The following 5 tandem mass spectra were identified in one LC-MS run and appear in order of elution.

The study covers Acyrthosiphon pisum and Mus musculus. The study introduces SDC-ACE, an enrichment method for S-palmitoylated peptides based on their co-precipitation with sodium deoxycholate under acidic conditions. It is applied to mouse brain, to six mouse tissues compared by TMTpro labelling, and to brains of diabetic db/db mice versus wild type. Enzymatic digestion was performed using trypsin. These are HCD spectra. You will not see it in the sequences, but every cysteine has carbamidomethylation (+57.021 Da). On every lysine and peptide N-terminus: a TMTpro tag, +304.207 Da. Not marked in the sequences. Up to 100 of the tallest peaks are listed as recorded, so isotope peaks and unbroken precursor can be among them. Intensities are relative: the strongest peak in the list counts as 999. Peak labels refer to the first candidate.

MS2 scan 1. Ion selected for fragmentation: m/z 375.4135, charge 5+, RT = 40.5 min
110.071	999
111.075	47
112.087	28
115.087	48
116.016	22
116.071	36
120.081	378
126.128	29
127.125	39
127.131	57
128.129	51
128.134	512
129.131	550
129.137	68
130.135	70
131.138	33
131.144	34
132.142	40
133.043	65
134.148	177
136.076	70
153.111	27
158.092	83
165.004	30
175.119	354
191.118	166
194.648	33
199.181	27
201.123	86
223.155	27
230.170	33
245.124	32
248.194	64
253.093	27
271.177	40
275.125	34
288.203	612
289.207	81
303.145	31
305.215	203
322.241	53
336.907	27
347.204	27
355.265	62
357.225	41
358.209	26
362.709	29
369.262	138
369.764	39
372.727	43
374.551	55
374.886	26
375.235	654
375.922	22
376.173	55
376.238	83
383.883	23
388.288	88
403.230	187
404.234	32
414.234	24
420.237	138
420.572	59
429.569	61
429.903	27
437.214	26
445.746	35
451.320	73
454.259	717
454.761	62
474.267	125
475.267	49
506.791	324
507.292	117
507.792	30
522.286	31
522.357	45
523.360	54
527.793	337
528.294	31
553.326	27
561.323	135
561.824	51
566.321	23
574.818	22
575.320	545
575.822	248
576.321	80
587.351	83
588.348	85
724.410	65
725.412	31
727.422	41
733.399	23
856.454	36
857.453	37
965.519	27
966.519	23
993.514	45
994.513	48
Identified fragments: 175.12 -> y1+ +R | 288.20 -> y2+ +L | 403.23 -> y3+ +D | 474.27 -> y4+ +A | 587.35 -> y5+ +I | 724.41 -> y6+ +H | 362.71 -> y6++ | 369.26 -> b1++ +K | 506.79 -> b3++ +CD | 575.32 -> b4++ +H | 383.88 -> b4+++ | 429.57 -> b5+++ +H | 158.09 -> y1-NH3+ | 271.18 -> y2-NH3+ | 566.32 -> b4-H2O++ | 253.09 -> internal DH | 275.13 -> internal HH | 437.21 -> internal HIAD | 110.07 -> H immonium | 112.09 -> R-NH3 immonium | 133.04 -> C(cam) immonium | 305.22 -> intact tag | 126.13 -> reporter | 127.13 -> reporter | 127.13 -> reporter | 128.13 -> reporter | 128.13 -> reporter | 129.13 -> reporter | 129.14 -> reporter | 130.14 -> reporter | 131.14 -> reporter | 131.14 -> reporter | 132.14 -> reporter | 134.15 -> reporter | 111.08 -> H immonium M+1 | 289.21 -> y2+ M+1 | 369.76 -> b1++ M+1 | 404.23 -> y3+ M+1 | 429.90 -> b5+++ M+1 | 475.27 -> y4+ M+1 | 507.29 -> b3++ M+1 | 507.79 -> b3++ M+2 | 575.82 -> b4++ M+1 | 576.32 -> b4++ M+2 | 725.41 -> y6+ M+1
Proposed peptide: KCDHHIADLR
How sure: 99%
PTMs: only the fixed ones; Theoretical neutral mass: 1872.0285 Da; Precursor error: +1.4 ppm; Backbone bonds with an ion: 8 of 9; Source protein: Growth arrest-specific protein 7 (Gas7, Q60780); Order not shown by the fragments: C2-D3

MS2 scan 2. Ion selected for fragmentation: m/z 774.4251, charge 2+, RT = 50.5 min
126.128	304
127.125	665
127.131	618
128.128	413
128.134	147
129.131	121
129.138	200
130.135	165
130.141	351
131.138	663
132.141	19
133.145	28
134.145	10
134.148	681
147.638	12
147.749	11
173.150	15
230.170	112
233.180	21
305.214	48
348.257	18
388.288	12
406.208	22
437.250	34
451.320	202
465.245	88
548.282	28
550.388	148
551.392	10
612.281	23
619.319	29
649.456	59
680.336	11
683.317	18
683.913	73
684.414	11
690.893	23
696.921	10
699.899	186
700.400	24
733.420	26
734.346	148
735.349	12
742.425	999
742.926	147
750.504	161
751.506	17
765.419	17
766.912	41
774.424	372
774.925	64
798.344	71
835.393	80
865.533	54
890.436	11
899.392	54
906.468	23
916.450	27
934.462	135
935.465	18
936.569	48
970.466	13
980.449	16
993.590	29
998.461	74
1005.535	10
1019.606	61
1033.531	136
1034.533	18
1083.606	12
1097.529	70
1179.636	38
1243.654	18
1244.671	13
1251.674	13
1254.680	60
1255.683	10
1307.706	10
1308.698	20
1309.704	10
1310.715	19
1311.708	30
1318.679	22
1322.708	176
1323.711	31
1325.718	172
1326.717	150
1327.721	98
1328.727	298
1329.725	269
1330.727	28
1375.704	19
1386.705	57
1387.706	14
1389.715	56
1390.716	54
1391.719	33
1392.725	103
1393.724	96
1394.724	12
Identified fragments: 451.32 -> y1+ +K | 550.39 -> y2+ +V | 649.46 -> y3+ +V | 750.50 -> y4+ +T | 865.53 -> y5+ +D | 936.57 -> y6+ +A | 1083.61 -> y7+ +M(ox) | 465.25 -> b1+ +C | 612.28 -> b2+ +M(ox) | 683.32 -> b3+ +A | 798.34 -> b4+ +D | 899.39 -> b5+ +T | 998.46 -> b6+ +V | 1097.53 -> b7+ +V | 1019.61 -> y7-CH4SO+ | 548.28 -> b2-CH4SO+ | 619.32 -> b3-CH4SO+ | 734.35 -> b4-CH4SO+ | 835.39 -> b5-CH4SO+ | 934.46 -> b6-CH4SO+ | 980.45 -> b6-H2O+ | 1033.53 -> b7-CH4SO+ | 437.25 -> a1+ | 970.47 -> a6+ | 742.43 -> parent-CH4SO++ | 765.42 -> parent-H2O++ | 774.42 -> parent++ | 305.21 -> intact tag | 126.13 -> reporter | 127.13 -> reporter | 127.13 -> reporter | 128.13 -> reporter | 128.13 -> reporter | 129.13 -> reporter | 129.14 -> reporter | 130.14 -> reporter | 130.14 -> reporter | 131.14 -> reporter | 132.14 -> reporter | 133.15 -> reporter | 134.15 -> reporter | 134.15 -> reporter | 551.39 -> y2+ M+1 | 735.35 -> b4-CH4SO+ M+1 | 742.93 -> parent-CH4SO++ M+1 | 751.51 -> y4+ M+1 | 774.93 -> parent++ M+1 | 935.47 -> b6-CH4SO+ M+1 | 1034.53 -> b7-CH4SO+ M+1
Proposed peptide: CM(ox)ADTVVK
How sure: 99%
PTMs: oxidation on M2; Theoretical neutral mass: 1546.8344 Da; Precursor error: +0.8 ppm; Backbone bonds with an ion: 7 of 7; Source protein: MICOS complex subunit Mic10 (Micos10, Q7TNS2); Order not shown by the fragments: none

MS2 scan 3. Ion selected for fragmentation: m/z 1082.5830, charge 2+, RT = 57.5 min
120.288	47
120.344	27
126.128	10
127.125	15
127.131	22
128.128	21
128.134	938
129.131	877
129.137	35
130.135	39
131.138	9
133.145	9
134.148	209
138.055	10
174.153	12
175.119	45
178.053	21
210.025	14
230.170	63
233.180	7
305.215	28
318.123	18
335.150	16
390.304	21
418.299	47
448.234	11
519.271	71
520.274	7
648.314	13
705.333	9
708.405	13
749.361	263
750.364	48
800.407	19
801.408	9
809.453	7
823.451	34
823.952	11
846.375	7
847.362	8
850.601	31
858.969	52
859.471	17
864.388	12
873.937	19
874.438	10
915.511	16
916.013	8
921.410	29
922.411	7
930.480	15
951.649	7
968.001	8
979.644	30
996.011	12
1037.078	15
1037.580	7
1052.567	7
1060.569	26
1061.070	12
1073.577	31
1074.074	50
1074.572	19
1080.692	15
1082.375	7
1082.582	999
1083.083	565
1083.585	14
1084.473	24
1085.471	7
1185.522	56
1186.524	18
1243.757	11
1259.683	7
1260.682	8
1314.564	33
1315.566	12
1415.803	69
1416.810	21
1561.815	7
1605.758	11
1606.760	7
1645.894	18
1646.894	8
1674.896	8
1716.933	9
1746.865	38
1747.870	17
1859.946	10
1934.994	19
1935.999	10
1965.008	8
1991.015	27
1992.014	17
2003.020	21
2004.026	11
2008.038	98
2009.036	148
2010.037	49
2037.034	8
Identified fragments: 175.12 -> y1+ +R | 335.15 -> y2+ +C | 448.23 -> y3+ +I | 519.27 -> y4+ +A | 648.31 -> y5+ +E | 749.36 -> y6+ +T | 864.39 -> y7+ +D | 921.41 -> y8+ +G | 1084.47 -> y9+ +Y | 1185.52 -> y10+ +T | 1314.56 -> y11+ +E | 1746.87 -> y12+ +K | 873.94 -> y12++ | 418.30 -> b1+ +I | 850.60 -> b2+ +K | 979.64 -> b3+ +E | 1080.69 -> b4+ +T | 1243.76 -> b5+ +Y | 1415.80 -> b7+ +GD | 708.41 -> b7++ | 1645.89 -> b9+ +TE | 823.45 -> b9++ | 1716.93 -> b10+ +A | 858.97 -> b10++ | 915.51 -> b11++ +I | 318.12 -> y2-NH3+ | 846.38 -> y7-H2O+ | 847.36 -> y7-NH3+ | 390.30 -> a1+ | 951.65 -> a3+ | 1073.58 -> parent-H2O++ | 1074.07 -> parent-NH3++ | 1082.58 -> parent++ | 305.22 -> intact tag | 126.13 -> reporter | 127.13 -> reporter | 127.13 -> reporter | 128.13 -> reporter | 128.13 -> reporter | 129.13 -> reporter | 129.14 -> reporter | 130.14 -> reporter | 131.14 -> reporter | 133.15 -> reporter | 134.15 -> reporter | 520.27 -> y4+ M+1 | 750.36 -> y6+ M+1 | 823.95 -> b9++ M+1 | 859.47 -> b10++ M+1 | 874.44 -> y12++ M+1 | 916.01 -> b11++ M+1 | 922.41 -> y8+ M+1 | 1074.57 -> parent-NH3++ M+1 | 1083.08 -> parent++ M+1 | 1083.59 -> parent++ M+2 | 1085.47 -> y9+ M+1 | 1186.52 -> y10+ M+1 | 1315.57 -> y11+ M+1 | 1416.81 -> b7+ M+1 | 1646.89 -> b9+ M+1 | 1747.87 -> y12+ M+1
Proposed peptide: IKETYGDTEAICR
How sure: 99%
PTMs: only the fixed ones; Theoretical neutral mass: 2163.1491 Da; Precursor error: +1.1 ppm; Backbone bonds with an ion: 12 of 12; Source protein: Plasma membrane calcium-transporting ATPase 2 (Atp2b2, Q9R0K7); Order not shown by the fragments: none

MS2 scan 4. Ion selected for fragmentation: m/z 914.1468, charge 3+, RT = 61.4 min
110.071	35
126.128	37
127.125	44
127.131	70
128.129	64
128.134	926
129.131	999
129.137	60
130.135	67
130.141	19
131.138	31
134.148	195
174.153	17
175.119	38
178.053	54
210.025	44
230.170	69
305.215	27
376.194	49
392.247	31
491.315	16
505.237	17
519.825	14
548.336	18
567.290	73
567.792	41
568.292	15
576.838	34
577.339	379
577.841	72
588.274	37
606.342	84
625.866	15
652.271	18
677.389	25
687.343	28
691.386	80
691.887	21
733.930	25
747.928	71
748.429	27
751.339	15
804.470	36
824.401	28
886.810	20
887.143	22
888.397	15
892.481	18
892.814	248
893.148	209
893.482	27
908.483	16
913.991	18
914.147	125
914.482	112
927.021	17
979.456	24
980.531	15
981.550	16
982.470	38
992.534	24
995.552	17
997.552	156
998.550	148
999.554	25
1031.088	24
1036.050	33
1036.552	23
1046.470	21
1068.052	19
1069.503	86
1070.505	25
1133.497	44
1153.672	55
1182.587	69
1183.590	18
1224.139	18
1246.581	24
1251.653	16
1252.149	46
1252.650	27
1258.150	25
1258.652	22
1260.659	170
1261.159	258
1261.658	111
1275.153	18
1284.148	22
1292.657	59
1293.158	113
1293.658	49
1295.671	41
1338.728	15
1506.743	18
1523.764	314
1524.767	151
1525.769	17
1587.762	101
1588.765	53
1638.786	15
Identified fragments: 175.12 -> y1+ +R | 376.19 -> y4+ +GSG | 505.24 -> y5+ +E | 652.27 -> y6+ +M(ox) | 751.34 -> y7+ +V | 888.40 -> y8+ +H | 1046.47 -> y10+ +GT | 1133.50 -> y11+ +S | 1246.58 -> y12+ +L | 1587.76 -> y15+ +PML | 1068.05 -> y17++ +KD | 392.25 -> b1+ +S | 491.32 -> b2+ +V | 606.34 -> b3+ +D | 519.83 -> b4++ +K | 1153.67 -> b5+ +D | 577.34 -> b5++ | 625.87 -> b6++ +P | 691.39 -> b7++ +M | 747.93 -> b8++ +L | 804.47 -> b9++ +L | 927.02 -> b12++ +SGT | 995.55 -> b13++ +H | 588.27 -> y6-CH4SO+ | 687.34 -> y7-CH4SO+ | 824.40 -> y8-CH4SO+ | 982.47 -> y10-CH4SO+ | 1069.50 -> y11-CH4SO+ | 1182.59 -> y12-CH4SO+ | 1295.67 -> y13-CH4SO+ | 1523.76 -> y15-CH4SO+ | 1638.79 -> y16-CH4SO+ | 1036.05 -> y17-CH4SO++ | 1275.15 -> b19-NH3++ | 892.81 -> parent-CH4SO+++ | 914.15 -> parent+++ | 110.07 -> H immonium | 305.22 -> intact tag | 126.13 -> reporter | 127.13 -> reporter | 127.13 -> reporter | 128.13 -> reporter | 128.13 -> reporter | 129.13 -> reporter | 129.14 -> reporter | 130.14 -> reporter | 130.14 -> reporter | 131.14 -> reporter | 134.15 -> reporter | 577.84 -> b5++ M+1 | 691.89 -> b7++ M+1 | 748.43 -> b8++ M+1 | 893.15 -> parent-CH4SO+++ M+1 | 893.48 -> parent-CH4SO+++ M+2 | 914.48 -> parent+++ M+1 | 1036.55 -> y17-CH4SO++ M+1 | 1070.51 -> y11-CH4SO+ M+1 | 1183.59 -> y12-CH4SO+ M+1 | 1524.77 -> y15-CH4SO+ M+1 | 1525.77 -> y15-CH4SO+ M+2 | 1588.77 -> y15+ M+1
Proposed peptide: SVDKDPMLLSGTHVM(ox)EGSGR
How sure: 99%
PTMs: oxidation on M15; Theoretical neutral mass: 2739.4181 Da; Precursor error: +0.2 ppm; Backbone bonds with an ion: 16 of 19; Source protein: Plasma membrane calcium-transporting ATPase 2 (Atp2b2, Q9R0K7); Order not shown by the fragments: G11-T12, G17-G19

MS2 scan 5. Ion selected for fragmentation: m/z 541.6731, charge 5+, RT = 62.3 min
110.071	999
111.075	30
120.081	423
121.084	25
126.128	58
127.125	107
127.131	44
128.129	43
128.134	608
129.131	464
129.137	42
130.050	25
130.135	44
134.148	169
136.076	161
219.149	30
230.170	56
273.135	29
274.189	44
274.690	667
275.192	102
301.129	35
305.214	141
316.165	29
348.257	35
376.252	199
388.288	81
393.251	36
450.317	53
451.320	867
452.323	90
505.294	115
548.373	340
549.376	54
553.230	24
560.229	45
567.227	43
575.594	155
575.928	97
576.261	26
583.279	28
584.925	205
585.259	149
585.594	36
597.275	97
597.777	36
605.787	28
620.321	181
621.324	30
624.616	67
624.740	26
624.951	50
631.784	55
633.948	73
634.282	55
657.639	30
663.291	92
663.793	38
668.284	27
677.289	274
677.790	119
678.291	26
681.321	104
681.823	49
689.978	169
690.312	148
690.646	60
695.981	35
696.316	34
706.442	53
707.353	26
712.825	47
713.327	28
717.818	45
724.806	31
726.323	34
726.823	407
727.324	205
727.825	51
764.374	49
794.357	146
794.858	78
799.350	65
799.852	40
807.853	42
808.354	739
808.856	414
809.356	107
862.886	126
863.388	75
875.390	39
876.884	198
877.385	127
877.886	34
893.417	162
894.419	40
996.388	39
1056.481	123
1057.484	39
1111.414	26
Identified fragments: 451.32 -> y1+ +K | 548.37 -> y2+ +P | 274.69 -> y2++ | 706.44 -> y4+ +SA | 376.25 -> b1+ +A | 505.29 -> b2+ +E | 620.32 -> b3+ +D | 707.35 -> b4+ +S | 764.37 -> b5+ +G | 893.42 -> b6+ +E | 1056.48 -> b7+ +Y | 597.28 -> b8++ +H | 677.29 -> b9++ +C | 726.82 -> b10++ +V | 808.35 -> b11++ +Y | 876.88 -> b12++ +H | 584.93 -> b12+++ | 633.95 -> b13+++ +F | 695.98 -> b15+++ +VS | 668.28 -> b9-H2O++ | 717.82 -> b10-H2O++ | 799.35 -> b11-H2O++ | 348.26 -> a1+ | 273.14 -> internal YH-CO | 301.13 -> internal YH | 560.23 -> internal YHCV | 110.07 -> H immonium | 120.08 -> F immonium | 136.08 -> Y immonium | 305.21 -> intact tag | 126.13 -> reporter | 127.13 -> reporter | 127.13 -> reporter | 128.13 -> reporter | 128.13 -> reporter | 129.13 -> reporter | 129.14 -> reporter | 130.14 -> reporter | 134.15 -> reporter | 111.08 -> H immonium M+1 | 121.08 -> F immonium M+1 | 275.19 -> y2++ M+1 | 452.32 -> y1+ M+1 | 549.38 -> y2+ M+1 | 585.26 -> b12+++ M+1 | 585.59 -> b12+++ M+2 | 597.78 -> b8++ M+1 | 621.32 -> b3+ M+1 | 634.28 -> b13+++ M+1 | 677.79 -> b9++ M+1 | 678.29 -> b9++ M+2 | 696.32 -> b15+++ M+1 | 727.32 -> b10++ M+1 | 727.83 -> b10++ M+2 | 799.85 -> b11-H2O++ M+1 | 808.86 -> b11++ M+1 | 809.36 -> b11++ M+2 | 877.39 -> b12++ M+1 | 877.89 -> b12++ M+2 | 894.42 -> b6+ M+1 | 1057.48 -> b7+ M+1
Proposed peptide: AEDSGEYHCVYHFVSAPK
How sure: 99%
PTMs: only the fixed ones; Theoretical neutral mass: 2703.3248 Da; Precursor error: +1.6 ppm; Backbone bonds with an ion: 17 of 17; Source protein: Neuroplastin (Nptn, P97300); Order not shown by the fragments: none